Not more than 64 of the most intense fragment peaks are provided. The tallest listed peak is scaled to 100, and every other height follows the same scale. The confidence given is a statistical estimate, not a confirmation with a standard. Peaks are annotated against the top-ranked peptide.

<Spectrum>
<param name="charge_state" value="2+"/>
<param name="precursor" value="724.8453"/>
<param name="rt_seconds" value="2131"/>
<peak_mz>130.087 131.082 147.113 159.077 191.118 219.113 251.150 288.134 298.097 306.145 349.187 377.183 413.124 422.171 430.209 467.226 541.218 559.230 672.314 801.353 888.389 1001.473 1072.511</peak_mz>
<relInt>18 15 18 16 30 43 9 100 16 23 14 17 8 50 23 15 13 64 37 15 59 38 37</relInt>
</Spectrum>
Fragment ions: y(1)+ +K at 147.113; y(3)+ +C[Carbamidomethyl]D at 422.171; y(4)+ +H at 559.230; y(5)+ +L at 672.314; y(6)+ +E at 801.353; y(7)+ +S at 888.389; y(8)+ +L at 1001.473; y(9)+ +A at 1072.511; b(2)+ +GT at 159.077; b(3)+ +F at 306.145; b(4)+ +A at 377.183; y(1)-NH3+ at 130.087; y(4)-H2O+ at 541.218; b(3)-H2O+ at 288.134; b(5)-H2O+ at 430.209; a(2)+ at 131.082; a(4)+ at 349.187; internal FA-CO at 191.118; internal FA at 219.113; internal LH at 251.150; internal HC[Carbamidomethyl] at 298.097; internal HC[Carbamidomethyl]D at 413.124; internal SELH at 467.226
Top hit: GTFAALSELHC[Carbamidomethyl]DK (prob. 0.99)
Elemental formula: C62H97N17O21S; Theoretical neutral mass: 1447.6766 Da; Bonds covered: 10 of 12; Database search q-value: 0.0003; Neutral mass: 1447.676 Da; Order taken from the database: G1-T2, C11-D12

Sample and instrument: The sample originates from Equus caballus. Sample details: material: synovial fluid; health: healthy; collection: post mortem, abattoir; extract: ProteoMiner low-abundance protein enrichment, on-bead tryptic digest. Digestion protease: trypsin. For these measurements the instrument was Q Exactive.